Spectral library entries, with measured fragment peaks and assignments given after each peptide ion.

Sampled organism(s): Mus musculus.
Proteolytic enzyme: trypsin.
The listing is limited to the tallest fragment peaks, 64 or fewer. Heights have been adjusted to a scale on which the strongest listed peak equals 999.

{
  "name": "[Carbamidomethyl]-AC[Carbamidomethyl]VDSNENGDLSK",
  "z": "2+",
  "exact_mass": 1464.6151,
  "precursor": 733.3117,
  "x": [1465.6185, 1078.4542, 1177.5283, 963.4355, 1080.4712, 1337.5599, 681.8498, 289.0960, 297.1527, 930.3602, 876.4026, 724.7979, 503.1868, 634.3246, 590.2211, 1061.4279, 682.7932, 713.3252, 609.8022, 165.0429, 506.1948, 711.8048, 762.3630, 234.1405, 615.3051, 506.2547, 315.1479, 1187.5215, 724.2908, 463.2548, 996.3882, 317.1008, 517.2236, 389.1587, 710.7908, 934.4108, 456.1828, 727.3259, 396.1502, 303.1454, 684.7285, 724.3161, 930.3163, 599.6596, 983.4409, 620.3142, 560.1954, 676.2753, 680.2852, 1048.5020, 502.2527, 1139.6111, 1042.4310, 281.1208, 343.1395, 707.3618, 1135.5791, 647.2880, 818.3091, 1320.5052, 600.2920, 633.3158, 1159.5049, 458.1634],
  "y": [999, 408, 294, 241, 184, 156, 128, 123, 117, 115, 113, 109, 88, 75, 74, 72, 72, 71, 70, 68, 68, 68, 65, 62, 60, 60, 59, 59, 58, 57, 56, 56, 54, 53, 53, 52, 52, 52, 50, 49, 49, 49, 48, 46, 46, 45, 44, 44, 44, 43, 42, 42, 42, 41, 41, 40, 40, 40, 40, 40, 40, 40, 39, 38],
  "assignment": ["precursor", "y10", "y11", "y9", "", "y12", "", "b2", "", "", "y8", "precursor-NH3^2", "b4", "", "b5", "y10-NH3", "", "", "", "", "", "", "y7", "y2", "y6-H2O", "", "", "", "", "", "", "", "", "", "", "", "", "", "", "", "", "precursor-H2O^2", "b8-NH3", "", "", "", "", "", "", "", "y5-NH3", "", "", "", "", "", "", "", "", "", "", "y6", "y11-H2O", ""]
}
Confidence in the match: high, 90%

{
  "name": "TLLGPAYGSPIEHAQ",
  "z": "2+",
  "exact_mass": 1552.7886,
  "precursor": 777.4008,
  "x": [838.3978, 1226.5790, 1169.5515, 1339.6595, 1553.7854, 1001.4618, 694.3477, 781.3763, 716.3894, 1535.7711, 1447.7902, 1328.6826, 773.4122, 328.2184, 726.8740, 688.4010, 664.3441, 576.2684, 502.2622, 535.3165, 768.3907, 692.3314, 553.3276, 1072.4951, 597.2902, 669.3369, 268.1601, 698.3799, 355.1686, 605.2783, 670.3654, 226.1556, 1193.5919, 353.1678, 873.4078, 739.8403, 548.2812, 697.8862, 613.3646, 602.2938, 716.8398, 586.7864, 436.3027, 311.2076, 546.2842, 385.2400, 827.3845, 1005.9830, 586.2748, 615.2740, 754.8970, 364.1671, 430.2481, 1151.5345, 912.4159, 855.7667, 755.4086, 611.3796, 648.3353, 697.3847, 449.2581, 713.3336, 327.1654, 768.3174],
  "y": [999, 984, 961, 770, 761, 552, 537, 259, 202, 168, 154, 154, 115, 103, 102, 95, 91, 90, 89, 79, 77, 75, 74, 68, 65, 58, 58, 54, 53, 52, 50, 47, 46, 45, 45, 43, 41, 41, 40, 40, 40, 39, 38, 37, 37, 36, 36, 35, 35, 34, 34, 34, 33, 33, 33, 33, 32, 32, 32, 32, 32, 31, 31, 31],
  "assignment": ["y8", "y12", "y11", "y13", "precursor", "y9", "y6", "y7", "b7", "", "", "", "b8", "b3", "y14^2", "a7", "", "y11-H2O^2", "", "b6-H2O", "precursor-H2O^2", "", "b6", "y10", "y5", "", "", "b7-H2O", "y3", "y12-NH3^2", "", "", "", "", "", "", "int. PIEHA", "", "", "", "", "", "", "", "", "b4", "", "", "", "", "", "", "", "y11-H2O", "", "", "b8-H2O", "", "", "", "", "", "", ""]
}
Confidence in the match: very high, 99%